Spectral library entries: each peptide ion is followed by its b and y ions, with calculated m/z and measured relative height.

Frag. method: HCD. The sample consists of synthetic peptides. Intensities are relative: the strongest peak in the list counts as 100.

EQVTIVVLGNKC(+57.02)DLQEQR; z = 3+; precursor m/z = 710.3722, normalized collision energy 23
[779.904 100] <y13^2+>, [886.970 80] <y15^2+>, [936.504 57] <y16^2+>, [730.370 48] <y12^2+>
[836.446 44] <y14^2+>, [624.294 40] <y10^2+>, [680.836 35] <y11^2+>, [258.108 16] <b2>
[357.177 6] <b3>, [432.220 5] <y3>, [595.783 5] <y9^2+>, [560.279 4] <y4>
[673.363 2] <y5>, [458.225 1] <b4>, [175.119 1] <y1>

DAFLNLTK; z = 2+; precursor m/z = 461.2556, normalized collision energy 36
[248.160 100] <y2>, [588.372 95] <y5>, [475.287 77] <y4>, [187.071 55] <b2>
[735.440 45] <y6>, [147.113 42] <y1>, [361.245 39] <y3>, [334.140 11] <b3>

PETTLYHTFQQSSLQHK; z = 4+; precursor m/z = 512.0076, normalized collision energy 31
[612.346 100] <y5>, [699.378 75] <y6>, [609.793 72] <b10^2+>, [227.103 64] <b2>
[284.172 47] <y2>, [525.314 46] <y4>, [545.764 36] <b9^2+>, [147.113 28] <y1>
[472.230 26] <b8^2+>, [412.230 25] <y3>, [602.309 22] <y10^2+>, [429.198 20] <b4>
[328.150 19] <b3>, [350.193 19] <y6^2+>, [670.839 18] <y11^2+>, [606.976 16] <y15^3+>
[673.822 16] <b11^2+>, [827.437 16] <y7>, [421.706 15] <b7^2+>, [306.677 14] <y5^2+>
[542.282 14] <b5>, [705.345 12] <b6>, [263.161 8] <y4^2+>, [817.396 7] <b14^2+>
[551.786 6] <y9^2+>, [447.562 6] <y11^3+>, [1090.520 5] <b9>, [573.293 5] <y14^3+>
[501.916 4] <y12^3+>

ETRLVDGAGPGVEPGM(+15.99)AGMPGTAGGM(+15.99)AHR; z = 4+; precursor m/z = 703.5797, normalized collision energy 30
[970.452 100] <y10>, [899.458 92] <b9>, [765.834 69] <y16^2+>, [485.730 52] <y10^2+>
[1053.532 44] <b11>, [714.378 43] <b6>, [842.437 41] <b8>, [644.293 39] <y6>
[1281.643 35] <b13>, [715.330 24] <y7>, [510.892 17] <y16^3+>, [175.119 16] <y1>
[771.400 15] <b7>, [1152.601 15] <b12>, [873.400 13] <y9>, [527.270 13] <b11^2+>
[816.378 12] <y8>, [1158.514 10] <y12>, [615.279 9] <y13^2+>, [717.308 9] <y15^2+>
[358.169 9] <y7^2+>, [587.272 9] <y5>, [599.351 8] <b5>, [322.650 7] <y6^2+>
[1229.551 7] <y13>, [688.797 6] <y14^2+>, [1101.493 6] <y11>, [551.250 5] <y11^2+>
[387.199 5] <b3>, [579.761 5] <y12^2+>, [830.355 5] <y17^2+>, [312.178 5] <y2>
[576.804 4] <b12^2+>, [408.693 4] <y8^2+>, [498.759 3] <b10^2+>, [500.283 3] <b4>
[450.233 3] <b9^2+>, [985.438 3] <y21^2+>, [956.927 2] <y20^2+>, [530.250 2] <y4>
[294.140 2] <y5^2+>, [827.399 2] <b17^2+>

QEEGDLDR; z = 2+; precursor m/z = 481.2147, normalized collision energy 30
[575.278 100] <y5>, [704.321 67] <y6>, [403.230 58] <y3>, [175.119 56] <y1>
[290.146 42] <y2>, [518.257 17] <y4>, [833.364 14] <y7>, [258.108 7] <b2>

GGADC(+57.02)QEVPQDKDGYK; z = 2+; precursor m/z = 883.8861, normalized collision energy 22
[950.458 100] <y8>, [817.315 52] <b8>, [733.833 33] <y12^2+>, [367.198 22] <y3>
[610.320 15] <y5>, [718.246 13] <b7>, [1400.575 12] <b13>, [1049.526 12] <y9>
[1157.453 11] <b11>, [810.833 9] <b15^2+>, [791.346 8] <y13^2+>, [1178.569 4] <y10>
[1042.426 3] <b10>, [147.113 3] <y1>